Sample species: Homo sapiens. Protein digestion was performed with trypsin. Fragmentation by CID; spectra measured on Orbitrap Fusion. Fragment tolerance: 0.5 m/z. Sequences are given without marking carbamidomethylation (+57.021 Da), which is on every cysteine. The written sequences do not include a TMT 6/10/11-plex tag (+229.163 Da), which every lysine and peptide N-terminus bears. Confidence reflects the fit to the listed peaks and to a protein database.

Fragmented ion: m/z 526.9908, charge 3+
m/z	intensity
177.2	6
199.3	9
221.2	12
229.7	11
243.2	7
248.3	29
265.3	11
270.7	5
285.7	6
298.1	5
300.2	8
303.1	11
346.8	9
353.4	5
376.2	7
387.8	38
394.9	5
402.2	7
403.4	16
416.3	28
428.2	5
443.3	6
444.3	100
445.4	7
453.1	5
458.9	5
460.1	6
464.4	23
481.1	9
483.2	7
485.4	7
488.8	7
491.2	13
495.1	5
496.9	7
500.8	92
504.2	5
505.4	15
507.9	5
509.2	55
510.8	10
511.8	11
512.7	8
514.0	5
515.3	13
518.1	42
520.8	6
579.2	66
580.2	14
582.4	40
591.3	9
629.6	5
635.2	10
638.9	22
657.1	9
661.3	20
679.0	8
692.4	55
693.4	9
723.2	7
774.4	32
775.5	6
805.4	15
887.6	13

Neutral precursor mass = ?
Using (m/z − 1.00728) × 3, the mass is 1577.951 Da.

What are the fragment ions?
303.1 y2 +QR; 416.3 y3 +I; 579.2 y4 +Y; 692.4 y5 +L; 346.8 y5^2; 805.4 y6 +L; 403.4 y6^2; 661.3 b4; 774.4 b5 +I; 387.8 b5^2; 887.6 b6 +L; 444.3 b6^2; 500.8 b7^2 +L; 582.4 b8^2 +Y; 638.9 b9^2 +I; 580.2 y4 13C; 693.4 y5 13C; 775.5 b5 13C

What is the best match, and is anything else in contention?
VFANILLYIQR
Confidence in the match: near certain